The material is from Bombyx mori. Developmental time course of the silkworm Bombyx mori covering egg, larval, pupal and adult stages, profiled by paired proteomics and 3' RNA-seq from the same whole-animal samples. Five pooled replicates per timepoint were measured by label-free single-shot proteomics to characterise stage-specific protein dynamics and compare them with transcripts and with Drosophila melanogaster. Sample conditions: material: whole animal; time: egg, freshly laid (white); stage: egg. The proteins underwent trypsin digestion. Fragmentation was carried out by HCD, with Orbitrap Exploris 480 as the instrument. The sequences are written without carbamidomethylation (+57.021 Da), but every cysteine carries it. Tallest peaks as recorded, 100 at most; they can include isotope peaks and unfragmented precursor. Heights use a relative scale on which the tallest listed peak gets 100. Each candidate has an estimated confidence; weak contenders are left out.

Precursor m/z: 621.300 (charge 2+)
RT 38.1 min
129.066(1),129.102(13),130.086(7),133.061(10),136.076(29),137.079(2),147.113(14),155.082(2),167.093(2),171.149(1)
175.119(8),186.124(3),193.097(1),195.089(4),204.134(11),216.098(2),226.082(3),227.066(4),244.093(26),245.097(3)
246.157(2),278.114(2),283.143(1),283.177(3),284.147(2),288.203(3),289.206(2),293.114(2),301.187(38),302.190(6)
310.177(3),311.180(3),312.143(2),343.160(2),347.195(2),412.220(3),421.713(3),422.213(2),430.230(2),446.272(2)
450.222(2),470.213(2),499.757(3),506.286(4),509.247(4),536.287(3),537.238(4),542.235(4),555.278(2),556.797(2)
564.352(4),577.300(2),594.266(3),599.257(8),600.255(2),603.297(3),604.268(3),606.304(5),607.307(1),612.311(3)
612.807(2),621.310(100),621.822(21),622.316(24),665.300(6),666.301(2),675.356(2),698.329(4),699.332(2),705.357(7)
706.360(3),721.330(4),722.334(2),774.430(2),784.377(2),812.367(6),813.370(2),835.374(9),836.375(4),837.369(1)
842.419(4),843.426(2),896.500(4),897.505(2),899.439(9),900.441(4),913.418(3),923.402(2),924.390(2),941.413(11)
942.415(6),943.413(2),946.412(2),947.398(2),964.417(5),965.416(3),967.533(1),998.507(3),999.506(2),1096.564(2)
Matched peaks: 129.066 -> internal GA, 129.102 -> y1-H2O, 130.086 -> y1-NH3, 147.113 -> y1, 155.082 -> internal PG, 167.093 -> internal GH-CO, 186.124 -> y2-H2O, 195.089 -> internal GH, 204.134 -> y2, 216.098 -> a2, 226.082 -> b2-H2O, 227.066 -> b2-NH3, 244.093 -> b2, 245.097 -> b2 isotope, 283.177 -> y3-H2O, 301.187 -> y3, 302.190 -> y3 isotope, 343.160 -> b3, 412.220 -> y4-H2O, 421.713 -> y8++, 422.213 -> internal QVGH, 430.230 -> y4, 450.222 -> y9++, 499.757 -> y10++, 509.247 -> a5, 537.238 -> b5, 555.278 -> y11-NH3++, 577.300 -> y5, 594.266 -> b6, 665.300 -> b7, 666.301 -> b7 isotope, 705.357 -> y7, 706.360 -> y7 isotope, 784.377 -> a8, 812.367 -> b8, 813.370 -> b8 isotope, 842.419 -> y8, 843.426 -> y8 isotope, 899.439 -> y9, 900.441 -> y9 isotope, 913.418 -> a9, 923.402 -> b9-H2O, 924.390 -> b9-NH3, 941.413 -> b9, 942.415 -> b9 isotope, 943.413 -> b9 2nd isotope, 998.507 -> y10, 999.506 -> y10 isotope
Candidate: DQVGHGAFEPGK
Match confidence: near certain, 99%
Formula: C54H80N16O18; Theoretical neutral mass: 1240.5836 Da; Bond coverage: 10 of 11; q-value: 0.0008; Protein match: Egg-specific protein (693022, Q17219); Observed mass: 1240.585 Da; Peptide ends: one end was not made by the enzyme; Order not shown by the fragments: D1-Q2